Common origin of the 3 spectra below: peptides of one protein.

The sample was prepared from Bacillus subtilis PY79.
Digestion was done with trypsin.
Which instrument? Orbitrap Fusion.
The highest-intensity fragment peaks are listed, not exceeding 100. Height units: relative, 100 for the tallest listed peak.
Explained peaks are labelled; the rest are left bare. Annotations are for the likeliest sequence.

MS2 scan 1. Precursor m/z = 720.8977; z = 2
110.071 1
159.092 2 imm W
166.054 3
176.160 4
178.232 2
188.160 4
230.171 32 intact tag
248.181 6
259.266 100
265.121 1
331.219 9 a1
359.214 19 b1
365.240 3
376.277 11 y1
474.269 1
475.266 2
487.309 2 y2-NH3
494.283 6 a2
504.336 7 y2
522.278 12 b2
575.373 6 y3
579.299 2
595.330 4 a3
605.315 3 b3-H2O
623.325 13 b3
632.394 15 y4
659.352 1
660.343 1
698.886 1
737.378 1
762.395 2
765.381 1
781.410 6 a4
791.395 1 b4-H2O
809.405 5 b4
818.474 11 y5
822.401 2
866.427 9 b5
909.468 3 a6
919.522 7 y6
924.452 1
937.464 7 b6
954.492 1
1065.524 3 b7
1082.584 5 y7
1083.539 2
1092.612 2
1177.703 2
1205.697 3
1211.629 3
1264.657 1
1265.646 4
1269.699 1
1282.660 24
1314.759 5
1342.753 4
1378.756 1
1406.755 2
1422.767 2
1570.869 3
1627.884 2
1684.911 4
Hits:
- [TMT6plex]-EYTWGAQK[TMT6plex] | 0.99

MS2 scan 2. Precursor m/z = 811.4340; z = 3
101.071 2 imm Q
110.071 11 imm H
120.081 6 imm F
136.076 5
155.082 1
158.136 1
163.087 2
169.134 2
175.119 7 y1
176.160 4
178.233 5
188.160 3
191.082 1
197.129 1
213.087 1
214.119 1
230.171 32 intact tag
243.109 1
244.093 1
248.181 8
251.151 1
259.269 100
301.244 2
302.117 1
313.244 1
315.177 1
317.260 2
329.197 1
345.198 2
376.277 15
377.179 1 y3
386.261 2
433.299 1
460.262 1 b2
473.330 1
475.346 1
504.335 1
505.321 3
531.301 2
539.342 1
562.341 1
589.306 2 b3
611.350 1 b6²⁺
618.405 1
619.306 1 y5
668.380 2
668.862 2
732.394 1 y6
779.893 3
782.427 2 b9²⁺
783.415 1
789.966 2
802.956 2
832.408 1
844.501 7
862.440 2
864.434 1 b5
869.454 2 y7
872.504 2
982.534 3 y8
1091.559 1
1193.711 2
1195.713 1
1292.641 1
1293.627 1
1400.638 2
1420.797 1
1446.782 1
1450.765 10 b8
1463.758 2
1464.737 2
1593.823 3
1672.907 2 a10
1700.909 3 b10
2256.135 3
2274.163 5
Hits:
- [TMT6plex]-TEEFQK[TMT6plex]NDLHLLESDR | 0.99

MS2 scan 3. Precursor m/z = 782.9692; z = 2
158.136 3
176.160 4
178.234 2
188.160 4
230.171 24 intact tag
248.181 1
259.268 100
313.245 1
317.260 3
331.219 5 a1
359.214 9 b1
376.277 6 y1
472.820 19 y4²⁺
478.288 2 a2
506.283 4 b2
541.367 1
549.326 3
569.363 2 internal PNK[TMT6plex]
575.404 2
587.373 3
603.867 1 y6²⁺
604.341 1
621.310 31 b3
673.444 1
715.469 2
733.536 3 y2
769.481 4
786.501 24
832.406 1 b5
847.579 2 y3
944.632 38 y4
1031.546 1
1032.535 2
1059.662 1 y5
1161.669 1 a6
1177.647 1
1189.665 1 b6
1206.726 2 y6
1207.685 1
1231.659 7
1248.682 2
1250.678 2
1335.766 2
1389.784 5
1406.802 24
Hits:
- [TMT6plex]-EFDPNK[TMT6plex]K[TMT6plex] | 0.99

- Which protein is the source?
  Putative NAD(P)H nitroreductase YfkO (yfkO, O34475).

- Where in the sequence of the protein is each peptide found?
  EFDPNKK (20-26), EYTWGAQK (67-74), TEEFQKNDLHLLESDR (122-137).

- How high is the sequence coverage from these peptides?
  Sequence coverage: 31/221 residues, 14%.